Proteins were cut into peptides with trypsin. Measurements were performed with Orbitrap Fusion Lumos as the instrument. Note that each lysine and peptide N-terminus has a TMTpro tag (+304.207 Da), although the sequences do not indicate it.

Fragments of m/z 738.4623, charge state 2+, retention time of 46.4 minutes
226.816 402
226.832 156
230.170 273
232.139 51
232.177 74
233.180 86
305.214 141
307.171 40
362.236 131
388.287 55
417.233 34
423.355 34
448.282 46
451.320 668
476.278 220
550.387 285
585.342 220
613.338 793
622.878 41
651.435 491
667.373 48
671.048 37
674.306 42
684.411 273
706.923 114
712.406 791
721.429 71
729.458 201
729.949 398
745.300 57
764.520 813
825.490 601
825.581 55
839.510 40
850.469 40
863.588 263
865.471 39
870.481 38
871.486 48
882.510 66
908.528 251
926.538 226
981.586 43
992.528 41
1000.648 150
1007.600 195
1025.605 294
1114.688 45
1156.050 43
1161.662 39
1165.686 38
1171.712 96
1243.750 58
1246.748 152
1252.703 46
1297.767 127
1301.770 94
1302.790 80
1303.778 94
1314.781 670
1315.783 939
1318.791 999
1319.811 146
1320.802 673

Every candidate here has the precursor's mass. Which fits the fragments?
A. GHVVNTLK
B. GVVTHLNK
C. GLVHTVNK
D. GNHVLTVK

D fits best. Matched b and y ions stand at 4 for A, 4 for B, 4 for C and 14 for D.

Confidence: very strong, 99%
What each peak is: intact tag at 305.214; b1 at 362.236; a2 at 448.282; y1 at 451.320; b2 at 476.278; y2 at 550.387; a3 at 585.342; b3 at 613.338; y3 at 651.435; a4 at 684.411; b4 at 712.406; p-H2O^2 at 729.458; p-NH3^2 at 729.949; y4 at 764.520; b5 at 825.490; y5 at 863.588; b6-H2O at 908.528; b6 at 926.538; y6 at 1000.648; b7-H2O at 1007.600; b7 at 1025.605; y7 at 1114.688